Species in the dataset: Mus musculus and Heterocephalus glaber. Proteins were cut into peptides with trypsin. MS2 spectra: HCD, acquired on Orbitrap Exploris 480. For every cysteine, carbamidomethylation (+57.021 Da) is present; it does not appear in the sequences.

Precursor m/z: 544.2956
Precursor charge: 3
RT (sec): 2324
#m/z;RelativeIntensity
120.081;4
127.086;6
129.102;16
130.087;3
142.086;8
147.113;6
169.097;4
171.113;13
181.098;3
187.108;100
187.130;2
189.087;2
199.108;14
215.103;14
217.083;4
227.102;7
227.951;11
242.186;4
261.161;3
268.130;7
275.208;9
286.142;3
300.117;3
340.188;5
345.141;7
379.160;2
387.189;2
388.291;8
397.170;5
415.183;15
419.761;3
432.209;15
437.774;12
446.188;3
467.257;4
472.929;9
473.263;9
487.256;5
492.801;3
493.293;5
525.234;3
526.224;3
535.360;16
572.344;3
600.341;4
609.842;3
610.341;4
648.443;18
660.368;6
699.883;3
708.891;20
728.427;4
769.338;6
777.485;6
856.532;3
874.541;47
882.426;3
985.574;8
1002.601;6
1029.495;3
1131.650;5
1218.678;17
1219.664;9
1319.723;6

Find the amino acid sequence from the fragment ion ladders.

Charge 3+ and m/z 544.2956 put the neutral mass of the precursor at 1629.865 Da.

y fragments, read from the C-terminus, starting with one water and one proton (19.018):
y1 147.113: +128.095 = K
y2 275.208: +128.095 = K
y3 388.291: +113.083 = L/I
y4 535.360: +147.069 = F
y5 648.443: +113.083 = L/I
y6 777.485: +129.042 = E
y7 874.541: +97.056 = P
y8 1002.601: +128.060 = Q
y9 1131.650: +129.049 = E
y10 1218.678: +87.028 = S
y11 1319.723: +101.045 = T
Beyond the last y ion, up to the whole peptide (MH+): 311.15 = an open gap

From these steps alone: <311.15>TSEQPELFLKK. L = Leu or Ile.

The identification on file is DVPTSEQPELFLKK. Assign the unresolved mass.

311.15 = DVP (calculated 311.148)
Calculated mass 1629.861 Da; observed 1629.865 Da.

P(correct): 99%
Matched peaks:
* 120.081 = imm. F
* 129.102 = y1-H2O
* 130.087 = y1-NH3
* 147.113 = y1
* 171.113 = internal PT-CO
* 181.098 = internal PT-H2O
* 187.108 = a2
* 189.087 = internal TS
* 199.108 = internal PT
* 215.103 = b2
* 217.083 = internal SE
* 227.102 = internal PE
* 242.186 = internal LK
* 261.161 = internal LF
* 268.130 = internal PTS-H2O
* 275.208 = y2
* 286.142 = internal PTS
* 340.188 = internal PEL
* 345.141 = internal SEQ
* 388.291 = y3
* 415.183 = internal PTSE
* 437.774 = y7²⁺
* 446.188 = internal TSEQ
* 472.929 = y12³⁺
* 473.263 = y12³⁺+i
* 487.256 = internal PELF
* 492.801 = y8-H2O²⁺
* 493.293 = y8-NH3²⁺
* 535.360 = y4
* 600.341 = internal PELFL
* 609.842 = y10²⁺
* 610.341 = y10²⁺+i
* 648.443 = y5
* 660.368 = y11²⁺
* 699.883 = y12-H2O²⁺
* 708.891 = y12²⁺
* 777.485 = y6
* 856.532 = y7-H2O
* 874.541 = y7
* 985.574 = y8-NH3
* 1002.601 = y8
* 1131.650 = y9
* 1218.678 = y10
* 1319.723 = y11